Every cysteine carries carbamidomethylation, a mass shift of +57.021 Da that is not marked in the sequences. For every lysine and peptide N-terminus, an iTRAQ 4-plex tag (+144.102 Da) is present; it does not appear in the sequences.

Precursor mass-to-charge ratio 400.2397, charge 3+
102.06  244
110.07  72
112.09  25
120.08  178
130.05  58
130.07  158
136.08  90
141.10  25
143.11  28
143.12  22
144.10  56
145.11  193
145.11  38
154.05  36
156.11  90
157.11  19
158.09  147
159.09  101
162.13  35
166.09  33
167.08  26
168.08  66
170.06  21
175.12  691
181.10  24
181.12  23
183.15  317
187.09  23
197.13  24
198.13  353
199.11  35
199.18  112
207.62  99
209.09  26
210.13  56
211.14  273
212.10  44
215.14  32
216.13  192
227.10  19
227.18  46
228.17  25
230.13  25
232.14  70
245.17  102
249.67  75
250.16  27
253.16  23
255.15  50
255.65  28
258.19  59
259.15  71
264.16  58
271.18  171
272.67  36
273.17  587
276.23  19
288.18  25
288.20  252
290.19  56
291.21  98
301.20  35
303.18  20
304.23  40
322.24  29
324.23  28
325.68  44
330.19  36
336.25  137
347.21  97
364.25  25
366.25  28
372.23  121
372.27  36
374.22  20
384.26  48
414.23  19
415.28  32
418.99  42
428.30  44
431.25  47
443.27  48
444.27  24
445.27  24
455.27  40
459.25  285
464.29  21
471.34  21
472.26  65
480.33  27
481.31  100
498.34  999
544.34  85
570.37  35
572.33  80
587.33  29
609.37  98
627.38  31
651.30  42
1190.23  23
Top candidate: QWLEPLLR
ID confidence: very strong
Also possible: none close
Modifications: only the fixed ones | Chemical formula: C54[13C]3H91N14[15N]O13 | Explained intensity: 58% | Bond coverage: 6 of 7 | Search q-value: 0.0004 | Protein match: Acyl-CoA dehydrogenase family member 11 (Acad11, Q80XL6) | Precursor neutral mass: 1197.697 Da
Interpreted peaks: 175.12 = y1; 288.20 = y2; 498.34 = y4; 249.67 = y4^2+; 627.38 = y5; 273.17 = b1; 459.25 = b2; 572.33 = b3; 157.11 = y1-H2O; 158.09 = y1-NH3; 271.18 = y2-NH3; 384.26 = y3-NH3; 480.33 = y4-H2O; 481.31 = y4-NH3; 609.37 = y5-H2O; 245.17 = a1; 431.25 = a2; 544.34 = a3; 183.15 = int PL-CO; 199.11 = int EP-CO; 199.18 = int LL-CO; 209.09 = int EP-H2O; 211.14 = int PL; 227.10 = int EP; 227.18 = int LL; 324.23 = int PLL; 102.06 = Imm-E; 112.09 = Imm-R-NH3; 159.09 = Imm-W; 145.11 = whole tag

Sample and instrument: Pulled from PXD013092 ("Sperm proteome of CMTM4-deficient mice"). The sample comes from Mus musculus. Conditions of this sample: material: sperm; itraq mix: Cmtm4 knockout and wild type. Digestion of the proteins employed trypsin. The spectra were recorded on Q Exactive.